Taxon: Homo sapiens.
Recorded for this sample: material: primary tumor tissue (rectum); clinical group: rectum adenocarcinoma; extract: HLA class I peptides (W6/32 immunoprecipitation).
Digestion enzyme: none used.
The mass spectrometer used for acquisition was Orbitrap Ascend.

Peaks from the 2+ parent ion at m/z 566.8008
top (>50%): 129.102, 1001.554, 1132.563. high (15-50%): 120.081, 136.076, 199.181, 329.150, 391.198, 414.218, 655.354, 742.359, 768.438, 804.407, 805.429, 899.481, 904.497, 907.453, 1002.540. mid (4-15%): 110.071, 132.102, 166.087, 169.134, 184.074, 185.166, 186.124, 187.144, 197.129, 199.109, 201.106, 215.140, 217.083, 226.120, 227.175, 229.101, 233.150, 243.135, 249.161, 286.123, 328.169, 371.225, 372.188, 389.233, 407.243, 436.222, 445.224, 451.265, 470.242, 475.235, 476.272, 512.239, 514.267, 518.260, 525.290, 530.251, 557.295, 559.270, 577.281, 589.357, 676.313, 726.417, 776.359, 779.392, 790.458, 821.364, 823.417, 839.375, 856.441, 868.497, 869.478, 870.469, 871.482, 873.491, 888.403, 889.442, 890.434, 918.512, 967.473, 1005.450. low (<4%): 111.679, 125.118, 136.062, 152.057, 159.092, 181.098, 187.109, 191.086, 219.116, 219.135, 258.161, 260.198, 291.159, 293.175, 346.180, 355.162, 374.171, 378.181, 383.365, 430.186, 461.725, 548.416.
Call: MPVSELTDKL - high
Elemental formula: C49H85N11O17S; Precursor error: +2.2 ppm; Matched intensity: 19%; Bonds covered: 7 of 9; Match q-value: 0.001; Stretches of unproven order: S4-E5, T7-D8
Assigned peaks: 132.102 -> y(1)+ | 201.106 -> a(2)+ | 229.101 -> b(2)+ | 260.198 -> y(2)+ | 328.169 -> b(3)+ | 476.272 -> y(4)+ | 589.357 -> y(5)+ | 805.429 -> y(7)+ | 904.497 -> y(8)+ | 1001.554 -> y(9)+
Probable co-eluting peptide: KFDPMGKYF/2 at m/z 566.78, with 166.087 -> y(1)+ | 329.150 -> y(2)+ | 391.198 -> b(3)+ | 514.267 -> y(4)+ | 676.313 -> b(6)+ | 742.359 -> y(6)+ | 804.407 -> b(7)+ | 967.473 -> b(8)+